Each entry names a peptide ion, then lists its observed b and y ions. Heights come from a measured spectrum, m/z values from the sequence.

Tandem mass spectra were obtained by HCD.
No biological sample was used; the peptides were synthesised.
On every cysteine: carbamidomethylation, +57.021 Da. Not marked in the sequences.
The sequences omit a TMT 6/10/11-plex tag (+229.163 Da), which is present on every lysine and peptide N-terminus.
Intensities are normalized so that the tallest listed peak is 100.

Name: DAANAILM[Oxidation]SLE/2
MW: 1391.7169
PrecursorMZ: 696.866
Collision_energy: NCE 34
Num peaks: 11
148.060 9 y(1)
345.197 4 b(1)
416.234 4 b(2)
487.271 7 b(3)
495.212 3 y(4)
601.314 24 b(4)
672.351 92 b(5)
785.435 100 b(6)
898.520 40 b(7)
1045.555 4 b(8)
1132.587 2 b(9)

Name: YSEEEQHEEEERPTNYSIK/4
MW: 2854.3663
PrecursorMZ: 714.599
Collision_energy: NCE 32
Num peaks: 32
376.276 19 y(1)
393.234 3 b(1)
480.266 3 b(2)
489.360 11 y(2)
566.759 24 b(7)(2+)
576.392 14 y(3)
602.266 5 b(12)(3+)
604.353 7 y(8)(2+)
609.308 16 b(3)
620.981 48 y(13)(3+)
631.280 28 b(8)(2+)
663.667 5 y(14)(3+)
668.875 23 y(9)(2+)
695.802 10 b(9)(2+)
706.313 14 b(15)(3+)
733.396 23 y(10)(2+)
738.351 27 b(4)
749.696 5 y(16)(3+)
760.323 11 b(10)(2+)
760.668 6 b(16)(3+)
789.679 7 b(17)(3+)
797.917 79 y(11)(2+)
821.721 7 y(18)(3+)
862.439 100 y(12)(2+)
867.393 38 b(5)
902.895 3 b(12)(2+)
930.968 42 y(13)(2+)
994.997 5 y(14)(2+)
995.452 52 b(6)
1051.599 4 y(7)
1058.966 4 b(15)(2+)
1184.014 3 b(17)(2+)

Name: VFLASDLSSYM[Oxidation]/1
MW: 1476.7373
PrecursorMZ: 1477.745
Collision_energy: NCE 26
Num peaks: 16
329.117 3 y(2)
329.239 20 b(1)
476.307 20 b(2)
503.181 3 y(4)
589.391 40 b(3)
616.265 2 y(5)
660.428 51 b(4)
747.460 26 b(5)
818.324 3 y(7)
862.487 100 b(6)
889.361 2 y(8)
975.571 70 b(7)
1002.445 3 y(9)
1062.603 54 b(8)
1149.635 28 b(9)
1312.699 35 b(10)

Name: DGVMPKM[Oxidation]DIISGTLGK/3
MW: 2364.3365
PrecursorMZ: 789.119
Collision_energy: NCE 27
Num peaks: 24
345.197 27 b(1)
376.276 14 y(1)
433.297 32 y(2)
501.287 14 b(3)
543.823 9 b(6)(2+)
546.381 14 y(3)
617.340 9 b(7)(2+)
632.328 23 b(4)
647.429 9 y(4)
674.854 100 b(8)(2+)
704.450 18 y(5)
731.396 36 b(9)(2+)
791.482 45 y(6)
831.454 18 b(11)(2+)
859.965 9 b(12)(2+)
867.515 27 y(12)(2+)
904.567 23 y(7)
910.489 9 b(13)(2+)
933.036 14 y(13)(2+)
967.031 14 b(14)(2+)
995.541 9 b(15)(2+)
1011.081 9 y(15)(2+)
1017.651 41 y(8)
1132.677 5 y(9)

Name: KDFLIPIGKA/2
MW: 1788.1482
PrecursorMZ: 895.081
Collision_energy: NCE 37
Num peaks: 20
447.313 11 y(2)
504.334 37 y(3)
538.349 10 b(5)(2+)
586.876 2 b(6)(2+)
587.428 22 b(1)
617.418 4 y(4)
643.418 7 b(7)(2+)
702.455 54 b(2)
714.471 100 y(5)
827.555 12 y(6)
849.523 32 b(3)
850.558 13 b(9)(2+)
940.639 4 y(7)
962.608 58 b(4)
1075.692 49 b(5)
1087.708 7 y(8)
1172.744 3 b(6)
1202.735 5 y(9)
1285.828 3 b(7)
1342.850 2 b(8)

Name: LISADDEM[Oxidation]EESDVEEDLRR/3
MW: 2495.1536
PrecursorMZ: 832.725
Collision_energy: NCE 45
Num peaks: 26
166.114 2 y(2)(2+)
175.119 96 y(1)
222.656 47 y(3)(2+)
280.169 10 y(4)(2+)
331.220 4 y(2)
343.254 93 b(1)
344.690 10 y(5)(2+)
409.212 5 y(6)(2+)
444.304 19 y(3)
456.338 62 b(2)
458.746 36 y(7)(2+)
516.259 5 y(8)(2+)
543.370 45 b(3)
559.331 5 y(4)
559.775 7 y(9)(2+)
614.407 25 b(4)
624.297 4 y(10)(2+)
688.374 3 y(5)
688.818 1 y(11)(2+)
729.434 55 b(5)
817.416 4 y(6)
844.461 100 b(6)
916.485 4 y(7)
973.504 38 b(7)
1031.512 1 y(8)
1118.544 2 y(9)